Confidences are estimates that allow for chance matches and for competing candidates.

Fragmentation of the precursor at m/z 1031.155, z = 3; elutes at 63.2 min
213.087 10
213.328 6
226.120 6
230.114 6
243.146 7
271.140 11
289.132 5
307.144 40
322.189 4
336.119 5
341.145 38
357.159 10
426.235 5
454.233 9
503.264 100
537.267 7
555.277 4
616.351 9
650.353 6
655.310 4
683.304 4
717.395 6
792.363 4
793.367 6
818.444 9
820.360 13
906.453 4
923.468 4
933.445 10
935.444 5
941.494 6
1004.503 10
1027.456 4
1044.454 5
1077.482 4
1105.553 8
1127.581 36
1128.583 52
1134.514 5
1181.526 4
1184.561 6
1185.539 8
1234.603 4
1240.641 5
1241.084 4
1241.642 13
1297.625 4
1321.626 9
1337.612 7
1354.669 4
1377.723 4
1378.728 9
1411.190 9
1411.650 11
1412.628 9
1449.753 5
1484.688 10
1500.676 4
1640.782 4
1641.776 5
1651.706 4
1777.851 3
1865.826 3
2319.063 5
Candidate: GNVPDQLTLTC[Carbamidomethyl]DHGVYSETGETTLPVC[Carbamidomethyl]K
Conf.: secure, 99%
Molecular formula: C130H207N35O48S2 | Theoretical neutral mass: 3090.4274 Da | Backbone bonds with an ion: 16 of 27
Peak assignments: a3 (243.146), b3 (271.140), y2-H2O (289.132), y2 (307.144), PDQ internal (341.145), PVC[Carbamidomethyl] internal (357.159), PDQL internal (454.233), y4 (503.264), PDQLT internal (555.277), y5 (616.351), y6 (717.395), y7 (818.444), y9 (1004.503), b19^2 (1044.454), y19^2 (1077.482), y10 (1105.553), y21^2 (1184.561), y11 (1234.603), y22^2 (1241.084), y12 (1321.626), y13 (1484.688), y15 (1640.782), y15 iso1 (1641.776), y16 (1777.851)
Probably co-isolated: DGYYLAHIPVANQNLESR (2+, m/z 1030.52): b3 (336.119), b6 (683.304), b7 (820.360), b8 (933.445), y10 (1127.581), y12 (1377.723)

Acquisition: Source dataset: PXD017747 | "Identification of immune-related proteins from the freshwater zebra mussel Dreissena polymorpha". Material from Dreissena polymorpha was analysed. Proteolysis: trypsin. Instrument for these spectra: Q Exactive HF.